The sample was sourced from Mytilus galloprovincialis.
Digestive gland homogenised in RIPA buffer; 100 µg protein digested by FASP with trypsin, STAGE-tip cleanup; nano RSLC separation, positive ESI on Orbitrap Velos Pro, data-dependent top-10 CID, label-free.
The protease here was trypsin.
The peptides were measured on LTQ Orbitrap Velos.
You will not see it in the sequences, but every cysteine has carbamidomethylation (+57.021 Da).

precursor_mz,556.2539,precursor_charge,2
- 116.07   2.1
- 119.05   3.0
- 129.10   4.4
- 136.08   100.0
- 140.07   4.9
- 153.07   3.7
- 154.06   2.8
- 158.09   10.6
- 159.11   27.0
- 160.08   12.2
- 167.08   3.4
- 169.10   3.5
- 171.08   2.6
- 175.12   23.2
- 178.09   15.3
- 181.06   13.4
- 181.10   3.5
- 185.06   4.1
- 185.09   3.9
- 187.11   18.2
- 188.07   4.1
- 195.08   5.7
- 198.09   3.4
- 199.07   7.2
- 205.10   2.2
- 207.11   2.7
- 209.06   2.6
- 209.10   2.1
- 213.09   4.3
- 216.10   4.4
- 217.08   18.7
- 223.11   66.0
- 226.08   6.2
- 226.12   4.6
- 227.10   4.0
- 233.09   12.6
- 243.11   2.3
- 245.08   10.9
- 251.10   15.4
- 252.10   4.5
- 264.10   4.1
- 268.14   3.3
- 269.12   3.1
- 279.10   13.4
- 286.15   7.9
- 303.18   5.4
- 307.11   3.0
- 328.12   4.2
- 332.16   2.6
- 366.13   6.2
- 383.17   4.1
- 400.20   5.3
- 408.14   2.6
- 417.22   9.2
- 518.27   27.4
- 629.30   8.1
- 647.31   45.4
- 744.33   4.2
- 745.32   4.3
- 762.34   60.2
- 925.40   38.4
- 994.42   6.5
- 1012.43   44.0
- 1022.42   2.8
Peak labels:
* 175.12 = y1 +R
* 303.18 = y2 +Q
* 417.22 = y3 +N
* 518.27 = y4 +T
* 647.31 = y5 +E
* 762.34 = y6 +D
* 925.40 = y7 +Y
* 1012.43 = y8 +S
* 187.11 = b2 +VS
* 158.09 = y1-NH3
* 286.15 = y2-NH3
* 400.20 = y3-NH3
* 629.30 = y5-H2O
* 744.33 = y6-H2O
* 745.32 = y6-NH3
* 994.42 = y8-H2O
* 169.10 = b2-H2O
* 332.16 = b3-H2O
* 159.11 = a2
* 198.09 = int(TN-H2O)
* 216.10 = int(TN)
* 217.08 = int(DE-CO)
* 223.11 = int(SY-CO)
* 233.09 = int(SY-H2O)
* 243.11 = int(NQ)
* 245.08 = int(DE)
* 251.10 = int(SY)
* 279.10 = int(YD)
* 366.13 = int(SYD)
* 408.14 = int(YDE)
* 136.08 = immonium Y
Proposed sequence: VSYDETNQR (confident)
Modified residues: none
Formula: C45H70N14O19
Mass error: -0.8 ppm
Precursor neutral mass: 1110.493 Da